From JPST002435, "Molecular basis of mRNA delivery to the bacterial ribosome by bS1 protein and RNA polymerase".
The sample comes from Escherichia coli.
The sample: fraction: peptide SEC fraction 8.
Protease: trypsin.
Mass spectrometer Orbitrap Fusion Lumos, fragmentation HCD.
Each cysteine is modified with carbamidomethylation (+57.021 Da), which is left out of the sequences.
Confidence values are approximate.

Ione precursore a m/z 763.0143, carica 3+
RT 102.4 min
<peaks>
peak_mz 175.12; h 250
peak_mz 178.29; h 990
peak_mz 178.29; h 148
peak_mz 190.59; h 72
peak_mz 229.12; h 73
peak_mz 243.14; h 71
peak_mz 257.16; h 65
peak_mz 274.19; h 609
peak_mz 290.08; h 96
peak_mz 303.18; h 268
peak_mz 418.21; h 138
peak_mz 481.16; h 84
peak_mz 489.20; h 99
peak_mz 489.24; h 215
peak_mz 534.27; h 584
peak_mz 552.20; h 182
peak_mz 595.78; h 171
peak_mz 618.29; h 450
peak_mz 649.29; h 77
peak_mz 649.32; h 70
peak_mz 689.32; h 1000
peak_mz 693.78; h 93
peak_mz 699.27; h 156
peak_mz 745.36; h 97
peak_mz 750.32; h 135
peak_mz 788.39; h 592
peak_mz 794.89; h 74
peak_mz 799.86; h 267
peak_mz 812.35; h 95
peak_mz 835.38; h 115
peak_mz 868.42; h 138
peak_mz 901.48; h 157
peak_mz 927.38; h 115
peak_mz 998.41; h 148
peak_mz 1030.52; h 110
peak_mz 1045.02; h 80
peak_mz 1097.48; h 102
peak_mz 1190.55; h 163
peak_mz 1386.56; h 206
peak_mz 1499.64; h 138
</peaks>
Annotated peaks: 175.12 = y1 +R, 303.18 = y2 +Q, 418.21 = y3 +D, 489.24 = y4 +A, 618.29 = y5 +E, 689.32 = y6 +A, 788.39 = y7 +V, 901.48 = y8 +L, 1030.52 = y9 +E, 1190.55 = y10 +C, 595.78 = y10^2, 794.89 = y14^2, 868.42 = y15^2 +F, 481.16 = b4, 552.20 = b5 +A, 699.27 = b6 +F, 812.35 = b7 +L, 927.38 = b8 +D, 998.41 = b9 +A, 1097.48 = b10 +V, 1386.56 = b12 +CE, 1499.64 = b13 +L, 229.12 = int LD, 243.14 = int EL, 290.08 = int CE
Possible peptides:
1) DSYDAFLDAVCELVAEADQR 99%
PTMs: only the fixed ones
Monoisotopic mass: 2286.0110 Da
Error: +4.4 ppm
Backbone bonds with an ion: 16 of 19
Residues the ladder does not order: D1-D4